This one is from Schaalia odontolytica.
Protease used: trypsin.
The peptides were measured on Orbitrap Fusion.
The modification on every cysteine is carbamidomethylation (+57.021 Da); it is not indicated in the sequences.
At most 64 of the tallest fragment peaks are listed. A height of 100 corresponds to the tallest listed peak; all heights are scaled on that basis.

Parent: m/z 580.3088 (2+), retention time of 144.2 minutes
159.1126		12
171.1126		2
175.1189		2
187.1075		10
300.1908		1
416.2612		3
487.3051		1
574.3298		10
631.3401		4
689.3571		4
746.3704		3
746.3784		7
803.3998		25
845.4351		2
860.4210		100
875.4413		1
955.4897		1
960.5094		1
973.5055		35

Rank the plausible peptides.
1. SVIGGGDSAAAVR	near certain

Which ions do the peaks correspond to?
860.4210 (y10), 973.5055 (y11), 803.3998 (y9), 159.1126 (a2), 187.1075 (b2), 574.3298 (y6), 746.3784 (y8), 689.3571 (y7), 416.2612 (y4), 171.1126 (int. IG), 175.1189 (y1), 955.4897 (y11-H2O), 300.1908 (b3)

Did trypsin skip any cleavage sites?
No, none.